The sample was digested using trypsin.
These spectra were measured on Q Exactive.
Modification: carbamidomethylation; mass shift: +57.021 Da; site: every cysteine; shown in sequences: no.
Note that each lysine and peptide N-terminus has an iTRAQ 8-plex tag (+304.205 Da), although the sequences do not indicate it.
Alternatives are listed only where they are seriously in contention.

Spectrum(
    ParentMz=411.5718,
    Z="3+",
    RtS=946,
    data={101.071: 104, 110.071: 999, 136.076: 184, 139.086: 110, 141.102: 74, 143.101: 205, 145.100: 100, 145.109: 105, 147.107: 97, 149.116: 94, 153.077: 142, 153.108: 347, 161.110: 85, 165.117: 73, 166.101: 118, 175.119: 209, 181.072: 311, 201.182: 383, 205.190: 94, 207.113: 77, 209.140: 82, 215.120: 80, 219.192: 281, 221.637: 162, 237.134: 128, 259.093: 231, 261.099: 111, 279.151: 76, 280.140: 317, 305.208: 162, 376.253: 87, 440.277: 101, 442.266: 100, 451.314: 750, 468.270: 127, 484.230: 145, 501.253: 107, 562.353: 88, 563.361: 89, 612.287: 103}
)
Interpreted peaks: 175.119: y1, 442.266: b1, 221.637: b1^2, 279.151: b2^2, 110.071: imm H
Candidate sequences:
* HDGAFLIR | 0.85
PTMs: only the fixed ones
Chemical formula: C49[13C]7H89N16[15N]O14
Monoisotopic mass: 1231.6980 Da
Precursor mass error: -3.6 ppm
Intensity explained: 21%
Backbone bonds with an ion: 3 of 7
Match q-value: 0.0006
Neutral mass: 1231.694 Da